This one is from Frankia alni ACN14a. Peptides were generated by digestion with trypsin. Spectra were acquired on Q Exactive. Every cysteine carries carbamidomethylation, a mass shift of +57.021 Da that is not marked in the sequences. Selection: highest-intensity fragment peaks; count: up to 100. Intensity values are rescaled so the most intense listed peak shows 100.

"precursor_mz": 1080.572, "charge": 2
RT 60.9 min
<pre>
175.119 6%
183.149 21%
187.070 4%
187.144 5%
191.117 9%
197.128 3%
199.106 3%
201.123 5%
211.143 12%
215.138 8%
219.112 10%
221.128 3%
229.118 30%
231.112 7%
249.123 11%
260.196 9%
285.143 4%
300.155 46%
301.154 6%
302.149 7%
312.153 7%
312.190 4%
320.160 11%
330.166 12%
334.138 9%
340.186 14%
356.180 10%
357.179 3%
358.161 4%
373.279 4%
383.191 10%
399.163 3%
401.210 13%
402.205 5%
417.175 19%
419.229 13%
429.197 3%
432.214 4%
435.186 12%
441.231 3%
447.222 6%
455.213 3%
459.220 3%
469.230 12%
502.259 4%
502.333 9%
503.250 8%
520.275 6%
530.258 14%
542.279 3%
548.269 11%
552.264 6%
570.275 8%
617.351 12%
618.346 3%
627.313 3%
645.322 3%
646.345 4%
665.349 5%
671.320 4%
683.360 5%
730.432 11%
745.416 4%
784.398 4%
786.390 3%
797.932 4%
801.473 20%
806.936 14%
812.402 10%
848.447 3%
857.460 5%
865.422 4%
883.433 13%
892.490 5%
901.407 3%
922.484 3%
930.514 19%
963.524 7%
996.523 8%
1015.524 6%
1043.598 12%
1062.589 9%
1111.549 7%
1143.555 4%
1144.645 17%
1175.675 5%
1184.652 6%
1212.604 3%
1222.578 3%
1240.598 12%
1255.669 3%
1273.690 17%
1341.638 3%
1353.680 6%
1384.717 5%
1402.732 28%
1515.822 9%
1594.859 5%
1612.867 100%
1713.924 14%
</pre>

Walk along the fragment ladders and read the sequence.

Precursor: m/z 1080.572; charge: 2+; neutral mass: 2159.129 Da.

Reading the y ions from the C-terminus, with water plus a proton (19.018) as the start:
y2 260.196: +241.178 = a gap that fits K + L/I (order open)
y3 373.279: +113.083 = L/I
y5 617.351: +244.072 = a gap that fits D + E, or M(+15.99) + P (order open)
y6 730.432: +113.081 = L/I
y7 801.473: +71.041 = A
y8 930.514: +129.041 = E
y9 1043.598: +113.084 = L/I
y10 1144.645: +101.047 = T
y11 1273.690: +129.045 = E
y12 1402.732: +129.042 = E
y13 1515.822: +113.090 = L/I
y14 1612.867: +97.045 = P
y15 1713.924: +101.057 = T
What remains between the final y ion and the whole peptide (MH+)? 446.21 = an unread stretch

b-ion series, N-terminus onward, starting at 1.007 (a proton):
b2 229.118: +228.111 = a gap that fits D + L/I, or E + V, or M + P (order open)
b3 300.155: +71.037 = A
b4 447.222: +147.067 = F
b5 548.269: +101.047 = T
b6 645.322: +97.053 = P

Result: <gap 228.111>AFTPLEETLEAL<gap 244.072>L<gap 241.178>, incomplete where a mass is shown. L stands for leucine or isoleucine, which have the same mass.

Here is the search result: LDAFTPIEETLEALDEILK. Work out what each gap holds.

The gap of 228.111 is LD, calculated 228.111.
The gap of 244.072 is DE, calculated 244.070.
The gap of 241.178 is LK, calculated 241.179.
The peptide's calculated mass is 2159.125 Da.

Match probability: 0.99
Explained peaks: 183.15 = int. PI-CO, 187.07 = int. DA, 187.14 = int. TL-CO, 191.12 = int. AF-CO, 197.13 = int. TL-H2O, 199.11 = int. TP, 201.12 = a2, 211.14 = int. PI, 215.14 = int. TL, 219.11 = int. AF, 221.13 = int. FT-CO, 229.12 = b2, 231.11 = int. FT-H2O, 249.12 = int. FT, 260.20 = y2, 300.16 = b3, 302.15 = int. AFT-H2O, 312.19 = int. TPI, 320.16 = int. AFT, 334.14 = int. DAF, 340.19 = int. PIE, 358.16 = int. LDE, 373.28 = y3, 419.23 = a4, 429.20 = int. EALD, 435.19 = int. DAFT, 441.23 = int. TPIE, 447.22 = b4, 469.23 = int. PIEE, 520.28 = a5, 530.26 = b5-H2O, 548.27 = b5, 570.28 = int. PIEET, 617.35 = y5, 627.31 = b6-H2O, 645.32 = b6, 683.36 = int. PIEETL, 730.43 = y6, 797.93 = y14-H2O++, 801.47 = y7, 806.94 = y14++, 848.45 = y15-H2O++, 857.46 = y15++, 922.48 = y16-NH3++, 930.51 = y8, 1015.52 = y18-NH3++, 1043.60 = y9, 1144.65 = y10, 1212.60 = b11-H2O, 1255.67 = y11-H2O, 1273.69 = y11, 1384.72 = y12-H2O, 1402.73 = y12, 1515.82 = y13, 1594.86 = y14-H2O, 1612.87 = y14, 1713.92 = y15